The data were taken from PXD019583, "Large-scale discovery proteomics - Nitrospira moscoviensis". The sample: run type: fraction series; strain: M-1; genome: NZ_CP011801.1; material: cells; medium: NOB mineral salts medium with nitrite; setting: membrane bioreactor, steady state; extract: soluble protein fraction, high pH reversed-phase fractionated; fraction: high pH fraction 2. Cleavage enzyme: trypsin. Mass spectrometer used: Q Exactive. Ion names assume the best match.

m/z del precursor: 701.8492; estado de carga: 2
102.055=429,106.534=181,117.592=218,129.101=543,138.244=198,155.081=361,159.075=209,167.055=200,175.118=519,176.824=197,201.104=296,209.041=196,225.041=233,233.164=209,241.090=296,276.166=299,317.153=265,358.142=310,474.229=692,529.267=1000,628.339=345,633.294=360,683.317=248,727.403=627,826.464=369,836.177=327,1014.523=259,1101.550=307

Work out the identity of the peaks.
y1 = 175.118, y4 = 529.267, y5 = 628.339, y6 = 727.403, y7 = 826.464, y9 = 1014.523, y10 = 1101.550, b2-H2O = 155.081, imm(E) = 102.055

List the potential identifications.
{"ATESGMVVVPQER": "99%"}

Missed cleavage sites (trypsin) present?
Zero missed sites.

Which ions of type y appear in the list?
y1, y4, y5, y6, y7, y9 and y10.

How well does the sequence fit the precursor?
Calc. m/z 701.8534, error -6.0 ppm.

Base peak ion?
m/z 529.267 corresponds to y4, i.e. the last 4 residues (PQER), charge 1+.